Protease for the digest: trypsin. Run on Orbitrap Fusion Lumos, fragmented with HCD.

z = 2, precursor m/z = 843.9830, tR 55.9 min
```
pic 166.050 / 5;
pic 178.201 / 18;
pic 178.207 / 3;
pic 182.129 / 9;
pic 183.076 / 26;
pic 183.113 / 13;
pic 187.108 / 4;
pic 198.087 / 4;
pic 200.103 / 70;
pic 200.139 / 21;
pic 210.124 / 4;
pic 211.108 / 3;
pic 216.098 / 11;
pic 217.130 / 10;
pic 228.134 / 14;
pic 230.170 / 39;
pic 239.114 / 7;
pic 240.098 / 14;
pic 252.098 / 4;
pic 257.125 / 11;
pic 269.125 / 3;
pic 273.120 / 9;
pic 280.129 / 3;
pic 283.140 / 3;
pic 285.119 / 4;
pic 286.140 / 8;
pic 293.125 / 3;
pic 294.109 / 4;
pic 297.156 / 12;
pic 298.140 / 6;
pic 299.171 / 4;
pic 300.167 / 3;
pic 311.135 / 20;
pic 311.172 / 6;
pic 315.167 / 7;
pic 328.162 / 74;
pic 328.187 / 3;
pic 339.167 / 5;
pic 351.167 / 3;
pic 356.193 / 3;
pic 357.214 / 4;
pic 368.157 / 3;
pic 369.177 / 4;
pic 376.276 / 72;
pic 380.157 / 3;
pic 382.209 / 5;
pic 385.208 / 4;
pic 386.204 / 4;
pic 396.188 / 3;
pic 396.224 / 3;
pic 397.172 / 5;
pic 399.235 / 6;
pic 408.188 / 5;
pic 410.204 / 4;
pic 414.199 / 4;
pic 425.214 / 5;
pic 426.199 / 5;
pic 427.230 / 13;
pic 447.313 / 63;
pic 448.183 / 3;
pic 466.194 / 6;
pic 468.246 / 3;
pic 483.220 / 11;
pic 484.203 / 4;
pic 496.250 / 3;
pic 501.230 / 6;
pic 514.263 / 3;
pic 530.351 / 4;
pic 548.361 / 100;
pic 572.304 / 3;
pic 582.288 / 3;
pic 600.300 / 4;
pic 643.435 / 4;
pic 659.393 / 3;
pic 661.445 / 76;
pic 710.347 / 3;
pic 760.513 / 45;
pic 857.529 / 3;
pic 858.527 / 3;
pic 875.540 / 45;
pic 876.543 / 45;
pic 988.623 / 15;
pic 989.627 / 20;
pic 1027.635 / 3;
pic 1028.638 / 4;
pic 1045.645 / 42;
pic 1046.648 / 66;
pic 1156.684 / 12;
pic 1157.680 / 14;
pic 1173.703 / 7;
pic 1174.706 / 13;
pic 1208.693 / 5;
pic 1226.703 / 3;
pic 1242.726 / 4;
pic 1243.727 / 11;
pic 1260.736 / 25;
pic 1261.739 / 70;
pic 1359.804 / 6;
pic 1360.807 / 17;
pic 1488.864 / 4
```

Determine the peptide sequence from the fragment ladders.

The neutral mass is 1685.951 Da for the 2+ precursor at m/z 843.9830.

y-ion ladder, read starting at the C-terminus, from H2O plus a proton (19.018):
y1 376.276: +357.258 = K(+229.16)
y2 447.313: +71.037 = A
y3 548.361: +101.048 = T
y4 661.445: +113.084 = L/I
y5 760.513: +99.068 = V
y6 875.540: +115.027 = D
y7 988.623: +113.083 = L/I
y8 1045.645: +57.022 = G
y9 1173.703: +128.058 = Q
y10 1260.736: +87.033 = S
y11 1359.804: +99.068 = V
Remaining mass between the last y ion and MH+: 327.15 = a gap (residues unknown)

b ions: N-terminus first, starting mass one proton (1.007):
b2 200.103: +199.096 = a gap, perhaps A + Q
b3 328.162: +128.059 = Q
b4 427.230: +99.068 = V
b5 514.263: +87.033 = S

Sequence with mass gaps: {199.096}QVSQGLDVLTAK(+229.16). Any L could be I.

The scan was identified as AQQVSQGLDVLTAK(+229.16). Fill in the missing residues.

AQ accounts for the 199.096 gap (calc. 199.096).
The peptide's calculated mass is 1685.951 Da.

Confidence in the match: 99%
Ion assignments:
- y1, 376.28
- y2, 447.31
- y3, 548.36
- y4, 661.45
- y5, 760.51
- y6, 875.54
- y7, 988.62
- y8, 1045.65
- y9, 1173.70
- y10, 1260.74
- y11, 1359.80
- b2, 200.10
- b3, 328.16
- b4, 427.23
- b5, 514.26
- y3-18, 530.35
- y4-18, 643.44
- y6-18, 857.53
- y8-18, 1027.64
- y9-17, 1156.68
- y10-18, 1242.73
- b2-17, 183.08
- b3-17, 311.14
- b4-17, 410.20
- b5-18, 496.25
- a3, 300.17
- a4, 399.24
- internal-VS, 187.11
- internal-SQ-18, 198.09
- internal-QV-28, 200.14
- internal-SQ, 216.10
- internal-QV, 228.13
- internal-QQ, 257.13
- internal-SQG, 273.12
- internal-GLD, 286.14
- internal-QVS-18, 297.16
- internal-QGL, 299.17
- internal-QVS, 315.17
- internal-LDV, 328.19
- internal-QQV, 356.19
- internal-GLDV, 385.21
- internal-SQGL, 386.20
- internal-QGLD, 414.20
- intact tag, 230.17
- y6-18 iso1, 858.53
- y6 iso1, 876.54
- y8-18 iso1, 1028.64
- y9-17 iso1, 1157.68